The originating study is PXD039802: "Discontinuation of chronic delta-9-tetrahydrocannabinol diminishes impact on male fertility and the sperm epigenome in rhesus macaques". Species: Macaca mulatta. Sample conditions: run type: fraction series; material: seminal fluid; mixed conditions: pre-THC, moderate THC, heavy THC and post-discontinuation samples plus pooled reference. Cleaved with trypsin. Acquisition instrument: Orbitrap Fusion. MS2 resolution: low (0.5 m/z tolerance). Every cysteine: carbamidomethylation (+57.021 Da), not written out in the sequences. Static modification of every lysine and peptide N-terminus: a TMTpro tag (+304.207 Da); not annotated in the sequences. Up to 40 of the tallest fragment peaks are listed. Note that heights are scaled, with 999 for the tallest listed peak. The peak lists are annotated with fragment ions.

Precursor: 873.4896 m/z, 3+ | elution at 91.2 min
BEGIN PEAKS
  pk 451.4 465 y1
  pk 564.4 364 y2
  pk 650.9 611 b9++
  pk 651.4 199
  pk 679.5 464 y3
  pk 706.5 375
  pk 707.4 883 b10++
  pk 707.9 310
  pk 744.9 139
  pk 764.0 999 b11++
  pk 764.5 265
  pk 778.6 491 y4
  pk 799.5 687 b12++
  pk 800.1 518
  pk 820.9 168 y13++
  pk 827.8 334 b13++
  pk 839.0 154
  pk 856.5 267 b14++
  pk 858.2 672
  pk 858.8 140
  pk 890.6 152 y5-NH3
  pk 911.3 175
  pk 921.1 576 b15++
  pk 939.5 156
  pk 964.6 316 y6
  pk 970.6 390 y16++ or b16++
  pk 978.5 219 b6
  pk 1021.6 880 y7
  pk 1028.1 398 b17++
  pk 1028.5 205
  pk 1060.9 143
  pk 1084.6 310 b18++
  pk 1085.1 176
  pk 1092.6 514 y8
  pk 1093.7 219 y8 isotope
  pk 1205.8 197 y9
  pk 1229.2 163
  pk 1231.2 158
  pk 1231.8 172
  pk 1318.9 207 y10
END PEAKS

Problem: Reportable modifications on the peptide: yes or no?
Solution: No, nothing to report.

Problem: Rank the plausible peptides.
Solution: TCLALDGHQLLAGGEVDLK 99%

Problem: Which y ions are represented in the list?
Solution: y1, y2, y3, y4, y6, y7, y8, y9, y10 and y13.